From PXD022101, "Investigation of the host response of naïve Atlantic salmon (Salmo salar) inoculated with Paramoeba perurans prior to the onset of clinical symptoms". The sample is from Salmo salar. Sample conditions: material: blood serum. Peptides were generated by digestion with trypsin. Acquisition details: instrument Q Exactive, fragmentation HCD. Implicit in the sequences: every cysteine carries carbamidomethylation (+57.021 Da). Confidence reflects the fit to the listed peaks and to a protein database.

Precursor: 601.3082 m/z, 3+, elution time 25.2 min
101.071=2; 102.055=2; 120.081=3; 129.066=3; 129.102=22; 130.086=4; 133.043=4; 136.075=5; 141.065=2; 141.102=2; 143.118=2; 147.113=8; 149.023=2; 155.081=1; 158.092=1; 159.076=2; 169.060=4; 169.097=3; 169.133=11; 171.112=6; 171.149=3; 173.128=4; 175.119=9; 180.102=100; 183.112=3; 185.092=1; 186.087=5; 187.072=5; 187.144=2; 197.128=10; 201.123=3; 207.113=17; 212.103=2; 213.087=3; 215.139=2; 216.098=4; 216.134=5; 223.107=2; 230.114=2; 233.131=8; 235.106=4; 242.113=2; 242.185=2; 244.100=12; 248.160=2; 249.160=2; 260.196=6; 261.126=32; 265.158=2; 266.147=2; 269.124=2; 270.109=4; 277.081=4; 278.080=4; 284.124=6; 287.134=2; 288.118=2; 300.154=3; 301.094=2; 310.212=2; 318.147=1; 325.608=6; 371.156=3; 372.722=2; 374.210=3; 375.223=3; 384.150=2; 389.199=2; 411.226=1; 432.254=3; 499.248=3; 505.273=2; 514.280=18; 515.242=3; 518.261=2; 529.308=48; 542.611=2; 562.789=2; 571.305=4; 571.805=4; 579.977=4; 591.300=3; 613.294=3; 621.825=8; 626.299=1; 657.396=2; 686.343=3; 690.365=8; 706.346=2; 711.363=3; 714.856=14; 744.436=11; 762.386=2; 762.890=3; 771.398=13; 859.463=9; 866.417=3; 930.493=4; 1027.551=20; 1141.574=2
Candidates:
1) LM[+15.9949]LGETNPADSKPGSIR 99%
Mods: oxidation on M2
Formula: C75H128N22O27S
Theoretical neutral mass: 1800.9040 Da
Bonds covered: 12 of 16
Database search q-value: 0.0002
Measured neutral mass: 1800.903 Da
Order not shown by the fragments: L1-M2, S11-K12, G14-I16
Labelled peaks:
m/z 529.308: y5+
m/z 261.126: b2+
m/z 1027.551: y10+
m/z 514.280: y10++
m/z 714.856: y14++
m/z 771.398: y15++
m/z 744.436: y7+
m/z 197.128: b2-CH4SO+
m/z 175.119: y1+
m/z 859.463: y8+
m/z 233.131: a2+
m/z 621.825: y12++
m/z 284.124: int(PAD)
m/z 930.493: y9+
m/z 571.805: y11++ iso1
m/z 571.305: y11++
m/z 270.109: int(GET-H2O)
m/z 579.977: prec-CH4SO+++
m/z 300.154: int(LGE)
m/z 499.248: int(PADSK)
m/z 711.363: b7-CH4SO+
m/z 686.343: y13++
m/z 374.210: b3+
m/z 762.890: y15-NH3++
m/z 432.254: y4+
m/z 371.156: int(PADS)
m/z 102.055: imm E
m/z 288.118: int(GET)
m/z 372.722: y7++
m/z 762.386: y15-H2O++
m/z 310.212: b3-CH4SO+
m/z 265.158: y5++
m/z 505.273: y10-H2O++
m/z 242.113: int(PGS)
m/z 562.789: y11-NH3++
m/z 706.346: y14-NH3++
m/z 318.147: int(M[+15.9949]LG)
m/z 158.092: y1-NH3+